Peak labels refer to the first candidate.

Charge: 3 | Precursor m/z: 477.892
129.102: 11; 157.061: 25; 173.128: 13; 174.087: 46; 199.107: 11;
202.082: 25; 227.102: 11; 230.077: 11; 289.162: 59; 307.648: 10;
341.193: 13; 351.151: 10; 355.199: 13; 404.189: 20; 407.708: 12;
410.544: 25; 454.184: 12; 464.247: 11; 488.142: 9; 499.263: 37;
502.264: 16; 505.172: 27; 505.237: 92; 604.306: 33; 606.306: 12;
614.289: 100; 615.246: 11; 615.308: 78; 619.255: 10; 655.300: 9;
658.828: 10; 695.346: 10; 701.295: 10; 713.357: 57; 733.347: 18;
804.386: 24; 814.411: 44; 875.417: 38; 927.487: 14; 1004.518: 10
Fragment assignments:
ion	m/z
y6	614.29
y7	713.36
y8	814.41
y5	499.26
b4	505.17
a2	202.08
y9	927.49
y3	341.19
y8^2	407.71
y9^2	464.25
b2	230.08
y1-18	129.10
b6-18	701.30
y7-18	695.35
y6^2	307.65
b6-64	655.30
b4-17	488.14
Sequence: NDQM(+15.99)ITVDGTHGK
Confidence: 99%
Molecular formula: C57H94N18O23S; Explained intensity: 41%; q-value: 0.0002; Protein: Phosphoenolpyruvate synthase (ppsA, A0A916KM13); Location: 430-442

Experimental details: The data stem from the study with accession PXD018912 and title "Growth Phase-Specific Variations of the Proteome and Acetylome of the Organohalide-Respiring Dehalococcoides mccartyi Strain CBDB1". The sample was sourced from Dehalococcoides mccartyi CBDB1. Sample conditions: strain: CBDB1; material: cells; medium: carbonate-buffered synthetic medium with acetate, hydrogen and 1,2,3-trichlorobenzene. Digestion was done with trypsin.